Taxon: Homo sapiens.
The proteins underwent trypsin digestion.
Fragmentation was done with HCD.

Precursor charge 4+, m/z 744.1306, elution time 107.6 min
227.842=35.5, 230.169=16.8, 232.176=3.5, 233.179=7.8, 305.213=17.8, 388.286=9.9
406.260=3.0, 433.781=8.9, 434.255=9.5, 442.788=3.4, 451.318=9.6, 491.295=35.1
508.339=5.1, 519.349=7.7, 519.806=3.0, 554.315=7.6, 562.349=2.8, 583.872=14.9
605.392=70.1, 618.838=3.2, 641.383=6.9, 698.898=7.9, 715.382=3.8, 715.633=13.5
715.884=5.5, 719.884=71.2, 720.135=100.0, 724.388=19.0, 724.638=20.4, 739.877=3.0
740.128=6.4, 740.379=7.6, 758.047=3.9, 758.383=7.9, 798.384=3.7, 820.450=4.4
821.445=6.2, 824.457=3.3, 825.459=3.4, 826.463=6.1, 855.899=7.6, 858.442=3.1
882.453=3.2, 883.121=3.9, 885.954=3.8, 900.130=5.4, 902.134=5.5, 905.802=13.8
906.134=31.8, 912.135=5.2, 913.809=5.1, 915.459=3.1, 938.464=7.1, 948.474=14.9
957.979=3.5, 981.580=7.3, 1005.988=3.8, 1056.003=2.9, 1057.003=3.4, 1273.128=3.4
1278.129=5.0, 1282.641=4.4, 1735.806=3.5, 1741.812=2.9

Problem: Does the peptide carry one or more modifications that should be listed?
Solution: The answer is yes: a TMTpro tag on the N-terminus, a TMTpro tag on K2, phosphorylation on S5, a TMTpro tag on K12 and a TMTpro tag on K15.

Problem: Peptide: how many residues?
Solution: 15 amino acid residues.

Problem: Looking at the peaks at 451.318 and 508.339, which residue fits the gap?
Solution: Delta = 57.021; match: glycine (G) (residue mass 57.021).

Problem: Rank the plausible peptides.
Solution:
  (tmtpro)-EK(tmtpro)NGS(ph)EEDDDEK(tmtpro)PGK(tmtpro) (90%)

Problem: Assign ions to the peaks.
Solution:
y1: 451.318
y2: 508.339
y3: 605.392
y4 2+: 519.349
y5 2+: 583.872
y6 2+: 641.383
y7 2+: 698.898
b1: 434.255
b2 2+: 433.781
y12-H3PO4 2+: 948.474
b8-H3PO4 2+: 740.379
a1: 406.260
parent-NH3 4+: 739.877
tag ion: 305.213
parent-NH3 4+ M+1: 740.128

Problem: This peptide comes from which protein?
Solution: Ubinuclein-2 (UBN2, Q6ZU65), residues 580 to 594.

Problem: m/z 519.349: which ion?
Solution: m/z 519.349 is labelled y4 2+, which refers to the last 4 residues (KPGK), charge 2+.